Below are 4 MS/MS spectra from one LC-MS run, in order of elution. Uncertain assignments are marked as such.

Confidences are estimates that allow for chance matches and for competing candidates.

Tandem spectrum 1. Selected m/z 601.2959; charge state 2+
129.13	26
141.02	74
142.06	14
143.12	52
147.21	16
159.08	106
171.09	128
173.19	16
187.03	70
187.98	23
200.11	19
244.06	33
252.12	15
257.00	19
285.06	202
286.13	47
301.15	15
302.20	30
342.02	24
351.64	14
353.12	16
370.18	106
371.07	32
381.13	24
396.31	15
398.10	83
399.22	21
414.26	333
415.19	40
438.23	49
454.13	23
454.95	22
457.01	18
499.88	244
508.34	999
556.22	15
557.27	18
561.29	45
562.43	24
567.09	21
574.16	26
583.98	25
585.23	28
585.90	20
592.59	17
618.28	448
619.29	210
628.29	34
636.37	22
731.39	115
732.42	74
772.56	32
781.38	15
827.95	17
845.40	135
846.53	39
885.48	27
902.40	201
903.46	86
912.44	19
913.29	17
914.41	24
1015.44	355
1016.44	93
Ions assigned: none
Top candidate: unknown

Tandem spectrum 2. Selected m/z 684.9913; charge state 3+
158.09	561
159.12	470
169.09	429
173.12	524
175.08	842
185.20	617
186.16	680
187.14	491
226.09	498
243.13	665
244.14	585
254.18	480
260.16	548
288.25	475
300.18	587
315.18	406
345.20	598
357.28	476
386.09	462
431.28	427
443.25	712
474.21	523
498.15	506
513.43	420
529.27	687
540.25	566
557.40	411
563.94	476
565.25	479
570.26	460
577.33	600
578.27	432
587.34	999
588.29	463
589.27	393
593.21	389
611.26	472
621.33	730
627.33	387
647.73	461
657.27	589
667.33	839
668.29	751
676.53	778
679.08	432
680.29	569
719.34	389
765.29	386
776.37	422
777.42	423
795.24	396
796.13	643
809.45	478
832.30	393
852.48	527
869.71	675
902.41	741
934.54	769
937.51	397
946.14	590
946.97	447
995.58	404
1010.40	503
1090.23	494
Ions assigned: none
Top candidate: none found

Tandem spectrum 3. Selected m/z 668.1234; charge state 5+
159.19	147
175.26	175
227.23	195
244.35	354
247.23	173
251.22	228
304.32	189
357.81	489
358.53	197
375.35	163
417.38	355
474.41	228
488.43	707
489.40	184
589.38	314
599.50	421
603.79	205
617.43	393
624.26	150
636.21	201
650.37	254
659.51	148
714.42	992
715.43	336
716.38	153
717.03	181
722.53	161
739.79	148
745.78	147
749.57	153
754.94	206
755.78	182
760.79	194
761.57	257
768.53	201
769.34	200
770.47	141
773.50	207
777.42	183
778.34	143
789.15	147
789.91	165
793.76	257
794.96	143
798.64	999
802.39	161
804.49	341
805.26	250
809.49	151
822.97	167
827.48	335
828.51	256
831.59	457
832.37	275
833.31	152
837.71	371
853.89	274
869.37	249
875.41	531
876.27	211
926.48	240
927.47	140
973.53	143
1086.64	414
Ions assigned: none
Top candidate: no reliable match

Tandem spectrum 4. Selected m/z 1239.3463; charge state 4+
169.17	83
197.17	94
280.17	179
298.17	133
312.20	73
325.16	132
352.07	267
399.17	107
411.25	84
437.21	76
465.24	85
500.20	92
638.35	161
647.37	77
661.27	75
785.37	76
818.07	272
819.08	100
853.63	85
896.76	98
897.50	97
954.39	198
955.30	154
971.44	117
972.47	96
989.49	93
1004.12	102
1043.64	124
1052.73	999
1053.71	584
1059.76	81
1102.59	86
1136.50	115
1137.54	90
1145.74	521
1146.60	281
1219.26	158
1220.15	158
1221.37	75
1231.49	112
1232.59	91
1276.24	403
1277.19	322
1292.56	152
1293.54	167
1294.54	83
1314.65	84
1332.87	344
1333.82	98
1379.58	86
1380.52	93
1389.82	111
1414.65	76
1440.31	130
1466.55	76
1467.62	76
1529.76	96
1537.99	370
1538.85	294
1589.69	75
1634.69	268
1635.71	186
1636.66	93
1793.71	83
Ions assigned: none
Top candidate: not identified

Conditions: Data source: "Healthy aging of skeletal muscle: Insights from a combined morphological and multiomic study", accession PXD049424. Material from Homo sapiens was analysed. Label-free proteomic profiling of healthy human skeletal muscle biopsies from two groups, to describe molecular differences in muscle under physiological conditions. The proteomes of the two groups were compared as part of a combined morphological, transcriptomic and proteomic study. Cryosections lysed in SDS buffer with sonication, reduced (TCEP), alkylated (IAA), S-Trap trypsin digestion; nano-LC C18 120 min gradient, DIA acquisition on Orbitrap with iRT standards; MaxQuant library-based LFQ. Experimental condition: material: skeletal muscle biopsy; clinical group: healthy (no neuromuscular disorder); extract: whole tissue protein lysate, tryptic digest. The proteins had been digested by trypsin. Spectra were acquired by HCD fragmentation; the instrument was Orbitrap Fusion Lumos. Fragment masses are of low resolution, good to about 0.5 m/z.